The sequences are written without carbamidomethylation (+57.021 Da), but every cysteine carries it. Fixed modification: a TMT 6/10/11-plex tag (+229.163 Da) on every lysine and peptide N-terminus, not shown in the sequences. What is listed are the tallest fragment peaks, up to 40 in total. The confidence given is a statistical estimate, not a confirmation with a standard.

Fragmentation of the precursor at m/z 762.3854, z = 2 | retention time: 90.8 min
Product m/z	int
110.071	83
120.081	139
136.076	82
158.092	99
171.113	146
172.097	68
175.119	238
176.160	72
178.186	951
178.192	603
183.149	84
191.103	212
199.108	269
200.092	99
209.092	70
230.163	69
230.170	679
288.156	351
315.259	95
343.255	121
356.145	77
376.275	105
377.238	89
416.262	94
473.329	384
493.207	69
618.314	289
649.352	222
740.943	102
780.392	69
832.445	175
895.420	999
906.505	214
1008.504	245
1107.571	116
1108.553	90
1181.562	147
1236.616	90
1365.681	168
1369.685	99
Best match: FGTNMDIVEPTA (confident, 99%)
Modifications: only the fixed ones; Mass error: +1.5 ppm; Share of listed intensity explained: 38%; Cleavages seen: 8 of 11; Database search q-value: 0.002; From protein: cAMP-dependent protein kinase type II-beta regulatory subunit (PRKAR2B, P31323); Organism: Homo sapiens; Precursor neutral mass: 1522.756 Da
Ion assignments: b6 895.420, whole tag 230.170, y3 288.156, b7 1008.504, b4 649.352, y2 191.103, imm F 120.081, b8 1107.571, b9 1236.616, b1 377.238, b5 780.392

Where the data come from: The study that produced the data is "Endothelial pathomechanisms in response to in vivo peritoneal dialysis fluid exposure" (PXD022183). The sample material stems from Homo sapiens. The study examines how exposure to conventional glucose-based peritoneal dialysis fluid changes the proteome of peritoneal vascular endothelium. Omental arterioles were micro-dissected from biopsies of children on peritoneal dialysis and of age-matched controls with normal renal function, then compared by TMT multiplexed proteomics; a parallel in vitro endothelial cell model tested dialysis fluid with and without alanyl-glutamine. Digest: trypsin. For these measurements the instrument was Q Exactive and fragmentation was done by HCD.